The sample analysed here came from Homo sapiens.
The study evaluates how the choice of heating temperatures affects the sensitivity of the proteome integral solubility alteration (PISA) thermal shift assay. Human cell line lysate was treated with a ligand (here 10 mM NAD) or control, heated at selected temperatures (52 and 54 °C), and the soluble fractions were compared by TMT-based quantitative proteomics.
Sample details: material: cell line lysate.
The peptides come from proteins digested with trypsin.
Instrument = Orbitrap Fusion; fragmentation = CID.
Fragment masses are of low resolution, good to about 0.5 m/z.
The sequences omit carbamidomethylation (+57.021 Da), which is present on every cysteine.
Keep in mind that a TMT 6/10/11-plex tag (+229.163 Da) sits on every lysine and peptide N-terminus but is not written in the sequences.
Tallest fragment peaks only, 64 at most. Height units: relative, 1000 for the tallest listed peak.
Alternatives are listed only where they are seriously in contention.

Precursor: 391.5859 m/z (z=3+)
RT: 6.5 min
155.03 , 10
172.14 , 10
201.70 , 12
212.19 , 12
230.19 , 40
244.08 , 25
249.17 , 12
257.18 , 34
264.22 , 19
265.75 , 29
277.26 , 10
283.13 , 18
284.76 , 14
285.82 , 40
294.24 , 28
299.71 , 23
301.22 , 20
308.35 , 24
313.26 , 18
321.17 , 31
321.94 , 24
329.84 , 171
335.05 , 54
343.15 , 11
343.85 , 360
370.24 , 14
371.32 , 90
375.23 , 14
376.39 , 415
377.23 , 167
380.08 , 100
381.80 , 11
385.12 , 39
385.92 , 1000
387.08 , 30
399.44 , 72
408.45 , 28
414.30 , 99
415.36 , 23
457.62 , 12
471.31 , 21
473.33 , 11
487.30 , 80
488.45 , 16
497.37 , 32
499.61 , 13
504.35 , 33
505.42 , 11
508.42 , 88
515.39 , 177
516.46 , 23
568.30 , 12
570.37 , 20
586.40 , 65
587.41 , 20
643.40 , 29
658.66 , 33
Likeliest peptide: SVAVNPK (0.80)
Measured neutral mass: 1171.736 Da
Peak identities: 385.92 is precursor-H2O+++ | 376.39 is y1 | 343.85 is y4++ | 487.30 is b3 | 586.40 is b4 | 570.37 is y3-NH3 | 488.45 is b3 M+1